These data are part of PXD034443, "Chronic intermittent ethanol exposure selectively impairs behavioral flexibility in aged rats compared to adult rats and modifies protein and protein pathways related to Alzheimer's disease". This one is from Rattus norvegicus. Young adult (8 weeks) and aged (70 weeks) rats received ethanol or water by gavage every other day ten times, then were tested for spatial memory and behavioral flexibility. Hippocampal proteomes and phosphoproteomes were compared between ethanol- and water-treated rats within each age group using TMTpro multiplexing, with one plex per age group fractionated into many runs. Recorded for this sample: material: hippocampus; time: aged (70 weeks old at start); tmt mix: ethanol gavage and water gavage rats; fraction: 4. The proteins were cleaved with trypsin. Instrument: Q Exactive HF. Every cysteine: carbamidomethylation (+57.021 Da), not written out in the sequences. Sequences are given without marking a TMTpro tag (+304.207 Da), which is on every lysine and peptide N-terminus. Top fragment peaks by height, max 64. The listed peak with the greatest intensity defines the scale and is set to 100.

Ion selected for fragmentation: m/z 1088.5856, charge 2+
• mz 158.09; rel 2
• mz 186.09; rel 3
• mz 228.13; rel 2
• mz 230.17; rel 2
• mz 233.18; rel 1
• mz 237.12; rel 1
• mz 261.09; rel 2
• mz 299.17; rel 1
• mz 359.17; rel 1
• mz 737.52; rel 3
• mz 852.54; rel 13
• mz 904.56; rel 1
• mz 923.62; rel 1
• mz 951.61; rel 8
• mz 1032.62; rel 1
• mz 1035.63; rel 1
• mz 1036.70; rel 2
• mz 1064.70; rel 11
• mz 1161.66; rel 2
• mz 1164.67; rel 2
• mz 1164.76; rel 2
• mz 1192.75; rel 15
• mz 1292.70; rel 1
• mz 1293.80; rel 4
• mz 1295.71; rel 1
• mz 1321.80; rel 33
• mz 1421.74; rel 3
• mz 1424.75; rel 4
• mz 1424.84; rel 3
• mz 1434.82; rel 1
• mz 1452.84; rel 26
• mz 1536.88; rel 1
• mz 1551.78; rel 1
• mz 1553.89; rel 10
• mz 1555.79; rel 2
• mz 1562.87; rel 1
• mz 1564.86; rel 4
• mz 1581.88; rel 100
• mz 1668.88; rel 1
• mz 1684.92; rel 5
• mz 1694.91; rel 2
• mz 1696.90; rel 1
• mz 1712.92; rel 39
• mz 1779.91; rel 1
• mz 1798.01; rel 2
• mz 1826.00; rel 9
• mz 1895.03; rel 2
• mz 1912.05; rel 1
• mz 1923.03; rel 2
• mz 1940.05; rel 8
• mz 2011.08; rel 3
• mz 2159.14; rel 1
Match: KDVLQEMEMLNAF (0.99)
Modified residues: only the fixed ones
Monoisotopic mass: 2175.1565 Da
Precursor error: +0.1 ppm
Neutral mass: 2175.157 Da
Fragment assignments: 158.09 is int. NA-CO | 186.09 is int. NA | 228.13 is int. LN | 237.12 is y2 | 261.09 is int. EM | 299.17 is int. LNA | 359.17 is int. MLN | 737.52 is b1 | 852.54 is b2 | 923.62 is a3 | 951.61 is b3 | 1036.70 is a4 | 1064.70 is b4 | 1164.76 is a5 | 1192.75 is b5 | 1293.80 is a6 | 1321.80 is b6 | 1424.84 is a7 | 1434.82 is b7-H2O | 1452.84 is b7 | 1553.89 is a8 | 1564.86 is b8-NH3 | 1581.88 is b8 | 1684.92 is a9 | 1694.91 is b9-H2O | 1712.92 is b9 | 1798.01 is a10 | 1826.00 is b10 | 1912.05 is a11 | 1923.03 is b11-NH3 | 1940.05 is b11 | 2011.08 is b12